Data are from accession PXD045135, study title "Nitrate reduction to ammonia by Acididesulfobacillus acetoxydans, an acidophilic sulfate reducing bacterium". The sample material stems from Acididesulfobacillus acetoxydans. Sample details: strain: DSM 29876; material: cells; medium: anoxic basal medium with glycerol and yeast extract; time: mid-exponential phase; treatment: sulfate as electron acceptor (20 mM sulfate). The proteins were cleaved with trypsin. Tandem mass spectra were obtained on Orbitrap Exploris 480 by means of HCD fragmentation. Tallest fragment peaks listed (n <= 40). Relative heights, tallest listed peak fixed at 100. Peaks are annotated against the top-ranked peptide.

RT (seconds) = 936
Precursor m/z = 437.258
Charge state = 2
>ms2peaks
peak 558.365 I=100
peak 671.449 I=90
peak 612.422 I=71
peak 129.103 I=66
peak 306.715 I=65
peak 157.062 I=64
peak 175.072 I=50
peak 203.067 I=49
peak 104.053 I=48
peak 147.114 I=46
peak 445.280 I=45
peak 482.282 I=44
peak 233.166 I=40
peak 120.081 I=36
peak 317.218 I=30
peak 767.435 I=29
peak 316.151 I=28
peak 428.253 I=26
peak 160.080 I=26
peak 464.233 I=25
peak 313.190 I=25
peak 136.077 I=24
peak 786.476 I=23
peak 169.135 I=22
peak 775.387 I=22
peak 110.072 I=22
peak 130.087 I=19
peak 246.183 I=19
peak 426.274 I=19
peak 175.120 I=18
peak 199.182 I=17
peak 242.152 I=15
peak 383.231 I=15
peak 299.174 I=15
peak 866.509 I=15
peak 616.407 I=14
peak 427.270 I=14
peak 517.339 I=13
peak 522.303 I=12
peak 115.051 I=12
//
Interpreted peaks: [(147.114, "y1"), (246.183, "y2"), (317.218, "y3"), (445.280, "y4"), (558.365, "y5"), (671.449, "y6"), (786.476, "y7"), (203.067, "b2"), (316.151, "b3"), (129.103, "y1-H2O"), (130.087, "y1-NH3"), (427.270, "y4-H2O"), (175.072, "a2"), (428.253, "precursor-H2O++"), (299.174, "internal QAV"), (313.190, "internal IQA"), (426.274, "internal LIQA")]
Possible identities:
1. SDLIQAVK	0.99
Elemental formula: C38H68N10O13
Theoretical neutral mass: 872.4967 Da
Bonds covered: 7 of 7
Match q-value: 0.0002
Protein: Cystathionine beta-lyase protein involved in aluminum resistance (DEACI_2612, A0A8S0WZG9)
Taxon: Acididesulfobacillus acetoxydans
Order not shown by the fragments: none